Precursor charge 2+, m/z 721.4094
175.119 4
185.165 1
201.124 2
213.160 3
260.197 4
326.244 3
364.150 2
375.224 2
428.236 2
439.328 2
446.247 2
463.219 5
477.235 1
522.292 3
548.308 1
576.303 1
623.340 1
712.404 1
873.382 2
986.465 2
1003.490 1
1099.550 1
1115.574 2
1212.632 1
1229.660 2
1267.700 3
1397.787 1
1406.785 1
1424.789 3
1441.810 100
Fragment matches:
175.119: y1
446.247: y3
1003.490: y8
1229.660: y10
213.160: b2
326.244: b3
439.328: b4
1267.700: b11
428.236: y3-H2O
873.382: y7-NH3
986.465: y8-NH3
1099.550: y9-NH3
1212.632: y10-NH3
185.165: a2
712.404: p-H2O 2+
1441.810: p
What it could be:
* VLLLINNTDRDR (confidence 90%)
Monoisotopic mass: 1440.8049 Da
Precursor error: -0.4 ppm
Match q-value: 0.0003
Species: Candidatus Nitrosocaldus
Residues whose order the peaks leave open: V1-L2, I5-D9, R10-D11

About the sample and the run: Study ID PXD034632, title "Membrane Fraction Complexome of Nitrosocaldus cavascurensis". Organism: Candidatus Nitrosocaldus cavascurensis. Digestion was done with trypsin. Tandem mass spectra were obtained on Q Exactive HF. Processing: isotope clusters collapsed and converted to charge 1; other peaks left as measured.